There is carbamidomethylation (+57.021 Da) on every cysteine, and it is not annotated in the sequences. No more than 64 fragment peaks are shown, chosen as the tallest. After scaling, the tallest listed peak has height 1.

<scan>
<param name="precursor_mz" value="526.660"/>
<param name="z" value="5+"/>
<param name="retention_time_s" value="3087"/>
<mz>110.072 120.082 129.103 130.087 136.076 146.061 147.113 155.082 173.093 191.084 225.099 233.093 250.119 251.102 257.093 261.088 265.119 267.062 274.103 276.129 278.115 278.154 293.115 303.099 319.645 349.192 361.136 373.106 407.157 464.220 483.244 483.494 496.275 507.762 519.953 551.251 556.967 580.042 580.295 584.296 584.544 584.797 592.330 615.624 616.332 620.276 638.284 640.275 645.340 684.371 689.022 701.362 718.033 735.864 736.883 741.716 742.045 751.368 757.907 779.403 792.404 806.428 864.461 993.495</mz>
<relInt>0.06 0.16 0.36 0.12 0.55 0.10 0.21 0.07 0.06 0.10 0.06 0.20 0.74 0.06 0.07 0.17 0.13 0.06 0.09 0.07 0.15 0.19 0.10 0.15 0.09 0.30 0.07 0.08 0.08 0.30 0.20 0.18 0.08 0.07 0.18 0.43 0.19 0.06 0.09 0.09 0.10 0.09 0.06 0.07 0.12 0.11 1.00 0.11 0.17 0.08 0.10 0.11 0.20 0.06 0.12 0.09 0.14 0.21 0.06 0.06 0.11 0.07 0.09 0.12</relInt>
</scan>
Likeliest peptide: NYEASMSHVDKFVKELLSSDAMK
Reliability: 0.99
PTMs: none | Monoisotopic mass: 2628.2564 Da | Explained intensity: 68% | Backbone bonds with an ion: 15 of 22 | Species: Homo sapiens | Residues the ladder does not order: N1-Y2, H8-K11, F12-K14, E15-L16
Assigned peaks:
  110.07 imm. H
  120.08 imm. F
  129.10 y1-H2O
  130.09 y1-NH3
  136.08 imm. Y
  147.11 y1
  225.10 int SH
  250.12 a2
  261.09 b2-NH3
  265.12 int YE-CO
  274.10 int SDA
  276.13 y5^2
  278.12 b2
  278.15 y2
  293.12 int YE
  319.65 y6^2
  349.19 y3
  361.14 int SSDA
  407.16 b3
  464.22 y4
  551.25 y5
  616.33 y16^3
  620.28 y6-H2O
  638.28 y6
  645.34 y17^3
  684.37 y12^2
  689.02 y18^3
  718.03 y19^3
  741.72 y20^3
  742.05 y20^3 iso1
  751.37 y7
  993.50 y9

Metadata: The sample originates from Homo sapiens. Proteolytic enzyme: trypsin. MS2 fragmentation method: HCD.